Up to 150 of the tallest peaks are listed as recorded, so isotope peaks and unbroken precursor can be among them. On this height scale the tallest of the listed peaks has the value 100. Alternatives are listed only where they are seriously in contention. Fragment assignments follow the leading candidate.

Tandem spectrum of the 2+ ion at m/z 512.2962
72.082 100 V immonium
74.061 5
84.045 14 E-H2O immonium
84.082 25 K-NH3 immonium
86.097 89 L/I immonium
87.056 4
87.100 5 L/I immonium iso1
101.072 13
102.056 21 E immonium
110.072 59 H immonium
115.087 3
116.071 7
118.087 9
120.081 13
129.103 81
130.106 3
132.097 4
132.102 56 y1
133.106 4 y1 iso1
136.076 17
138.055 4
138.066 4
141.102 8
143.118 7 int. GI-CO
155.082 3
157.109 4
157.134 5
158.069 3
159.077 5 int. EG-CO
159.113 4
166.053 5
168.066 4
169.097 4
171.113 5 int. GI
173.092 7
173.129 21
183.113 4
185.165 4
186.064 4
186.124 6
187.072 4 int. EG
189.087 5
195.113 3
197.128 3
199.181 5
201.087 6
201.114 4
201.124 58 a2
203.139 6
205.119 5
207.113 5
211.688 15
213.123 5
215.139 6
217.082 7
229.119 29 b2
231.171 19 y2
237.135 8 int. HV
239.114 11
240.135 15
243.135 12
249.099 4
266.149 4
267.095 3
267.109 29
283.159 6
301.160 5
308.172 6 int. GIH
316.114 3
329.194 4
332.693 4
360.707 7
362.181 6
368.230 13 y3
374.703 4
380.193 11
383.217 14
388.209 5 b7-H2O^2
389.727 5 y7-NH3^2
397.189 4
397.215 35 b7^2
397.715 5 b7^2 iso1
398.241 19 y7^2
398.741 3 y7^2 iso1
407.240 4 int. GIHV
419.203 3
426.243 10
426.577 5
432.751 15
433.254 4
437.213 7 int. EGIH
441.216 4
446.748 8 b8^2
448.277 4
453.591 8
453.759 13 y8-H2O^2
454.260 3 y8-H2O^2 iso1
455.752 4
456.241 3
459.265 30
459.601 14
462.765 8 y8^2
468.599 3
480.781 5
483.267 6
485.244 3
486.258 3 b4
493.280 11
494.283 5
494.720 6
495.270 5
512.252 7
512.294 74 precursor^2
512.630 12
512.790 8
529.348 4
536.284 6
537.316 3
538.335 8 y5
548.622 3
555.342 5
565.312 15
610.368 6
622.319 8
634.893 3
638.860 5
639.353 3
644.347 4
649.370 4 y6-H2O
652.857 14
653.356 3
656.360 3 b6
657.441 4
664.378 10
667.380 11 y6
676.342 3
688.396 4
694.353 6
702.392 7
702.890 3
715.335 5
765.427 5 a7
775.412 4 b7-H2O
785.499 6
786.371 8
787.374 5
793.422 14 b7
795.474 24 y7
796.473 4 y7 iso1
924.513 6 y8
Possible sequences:
1. VEKEGIHVL [almost certain, 99%]
Chemical formula: C46H78N12O14; Calculated mass: 1022.5760 Da; Precursor mass error: +1.8 ppm; Precursor neutral mass: 1022.578 Da

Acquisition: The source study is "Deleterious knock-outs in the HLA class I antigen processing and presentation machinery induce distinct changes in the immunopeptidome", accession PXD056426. Sample source (organism): Homo sapiens. Sample details: strain: HAP1; material: cultured cells; extract: HLA class I immunopeptides (W6/32 immunoprecipitation). Protease digestion: not performed. Measured on Q Exactive HF (HCD).